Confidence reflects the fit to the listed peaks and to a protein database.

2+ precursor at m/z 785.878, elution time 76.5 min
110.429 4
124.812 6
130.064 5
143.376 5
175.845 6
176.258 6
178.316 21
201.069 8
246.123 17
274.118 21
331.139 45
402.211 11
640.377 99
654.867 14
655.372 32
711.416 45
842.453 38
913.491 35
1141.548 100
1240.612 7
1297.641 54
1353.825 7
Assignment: SWGVC[Nethylmaleimide]AMAPPTGLR
Est. probability: 99%
Modified residues: N-ethylmaleimide on C5
Chemical formula: C69H107N19O19S2
Calculated mass: 1569.7432 Da
Explained intensity: 79%
Bonds covered: 7 of 13
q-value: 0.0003
Stretches of unproven order: S1-W2, P9-R14
Fragment ions:
- y6, 640.38
- y7, 711.42
- y8, 842.45
- y9, 913.49
- y10, 1141.55
- y11, 1240.61
- y12, 1297.64
- b2, 274.12
- b3, 331.14
- a2, 246.12

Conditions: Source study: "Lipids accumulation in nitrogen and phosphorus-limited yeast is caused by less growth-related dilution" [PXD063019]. Organisms in this study: Yarrowia lipolytica and Rhodotorula toruloides. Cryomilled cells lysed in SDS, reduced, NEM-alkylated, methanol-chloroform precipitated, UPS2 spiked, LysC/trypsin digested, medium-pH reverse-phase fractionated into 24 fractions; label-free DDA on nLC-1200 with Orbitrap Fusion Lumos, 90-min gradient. Sample conditions: strain: IFO0880; material: cells; method: label-free data-dependent acquisition, Orbitrap Fusion Lumos. The peptides result from digestion with trypsin. Precursors were fragmented using HCD.